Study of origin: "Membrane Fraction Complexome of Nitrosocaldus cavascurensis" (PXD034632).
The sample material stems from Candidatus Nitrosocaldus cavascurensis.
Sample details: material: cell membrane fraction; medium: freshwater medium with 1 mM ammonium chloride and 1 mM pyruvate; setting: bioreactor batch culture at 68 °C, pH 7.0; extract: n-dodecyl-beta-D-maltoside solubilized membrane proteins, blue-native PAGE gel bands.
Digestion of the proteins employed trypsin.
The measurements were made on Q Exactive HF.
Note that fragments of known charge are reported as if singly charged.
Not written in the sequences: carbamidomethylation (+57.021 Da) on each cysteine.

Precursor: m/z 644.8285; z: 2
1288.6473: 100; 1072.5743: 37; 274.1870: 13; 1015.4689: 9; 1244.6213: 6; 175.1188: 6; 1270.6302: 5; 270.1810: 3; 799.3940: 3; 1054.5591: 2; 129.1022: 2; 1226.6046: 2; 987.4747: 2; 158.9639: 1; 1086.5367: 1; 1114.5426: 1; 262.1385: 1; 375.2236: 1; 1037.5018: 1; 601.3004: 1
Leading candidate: TDKGSLYVEVR + a sodium ion in place of a proton (+21.982 Da) (site open)
Estimated confidence: less likely
Annotation:
y1: 175.1188
y2: 274.1870
b9: 1015.4689
b10: 1114.5426
a9: 987.4747
a10: 1086.5367
precursor: 1288.6473